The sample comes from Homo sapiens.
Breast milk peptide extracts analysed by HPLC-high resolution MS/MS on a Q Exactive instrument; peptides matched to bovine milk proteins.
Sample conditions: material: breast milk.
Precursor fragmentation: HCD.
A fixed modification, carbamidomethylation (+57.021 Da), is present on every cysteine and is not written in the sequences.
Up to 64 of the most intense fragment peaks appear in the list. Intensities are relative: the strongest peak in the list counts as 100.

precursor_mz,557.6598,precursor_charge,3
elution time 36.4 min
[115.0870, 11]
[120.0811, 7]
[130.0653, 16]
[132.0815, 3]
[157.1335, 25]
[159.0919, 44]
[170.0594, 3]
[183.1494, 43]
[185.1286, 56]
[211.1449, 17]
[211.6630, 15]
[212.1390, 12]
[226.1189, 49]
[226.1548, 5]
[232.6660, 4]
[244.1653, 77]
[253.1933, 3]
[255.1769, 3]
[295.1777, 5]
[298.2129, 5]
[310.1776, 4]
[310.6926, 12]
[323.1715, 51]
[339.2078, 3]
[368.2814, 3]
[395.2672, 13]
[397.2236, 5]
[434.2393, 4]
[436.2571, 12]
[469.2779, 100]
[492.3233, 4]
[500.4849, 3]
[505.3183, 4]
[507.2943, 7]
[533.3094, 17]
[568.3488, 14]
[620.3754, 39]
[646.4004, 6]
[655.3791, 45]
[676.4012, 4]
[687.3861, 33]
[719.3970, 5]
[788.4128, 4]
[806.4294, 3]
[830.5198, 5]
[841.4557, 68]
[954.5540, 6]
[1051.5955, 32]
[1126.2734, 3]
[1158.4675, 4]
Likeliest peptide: LALPPQPLWSVPQPK
Match probability: 0.99
Formula: C81H127N19O19 | Calculated mass: 1669.9556 Da | Precursor mass error: +1.2 ppm | Explained intensity: 83% | Bonds covered: 11 of 14 | Taxon: Homo sapiens | Neutral mass: 1669.958 Da | Residues the ladder does not order: L1-A2, P12-Q13, P14-K15
Annotation:
[115.0870, 11] ?
[120.0811, 7] ?
[130.0653, 16] ?
[132.0815, 3] ?
[157.1335, 25] a(2)
[159.0919, 44] imm W
[170.0594, 3] ?
[183.1494, 43] int LP-28
[185.1286, 56] b(2)
[211.1449, 17] int LP
[211.6630, 15] ?
[212.1390, 12] ?
[226.1189, 49] int PQ
[226.1548, 5] y(2)-18
[232.6660, 4] ?
[244.1653, 77] y(2)
[253.1933, 3] ?
[255.1769, 3] ?
[295.1777, 5] ?
[298.2129, 5] b(3)
[310.1776, 4] ?
[310.6926, 12] ?
[323.1715, 51] int PPQ
[339.2078, 3] ?
[368.2814, 3] ?
[395.2672, 13] b(4)
[397.2236, 5] int PLW
[434.2393, 4] ?
[436.2571, 12] int LPPQ
[469.2779, 100] y(4)
[492.3233, 4] b(5)
[500.4849, 3] ?
[505.3183, 4] ?
[507.2943, 7] ?
[533.3094, 17] int PPQPL
[568.3488, 14] y(5)
[620.3754, 39] b(6)
[646.4004, 6] ?
[655.3791, 45] y(6)
[676.4012, 4] ?
[687.3861, 33] y(12)^2
[719.3970, 5] ?
[788.4128, 4] ?
[806.4294, 3] ?
[830.5198, 5] b(8)
[841.4557, 68] y(7)
[954.5540, 6] y(8)
[1051.5955, 32] y(9)
[1126.2734, 3] ?
[1158.4675, 4] ?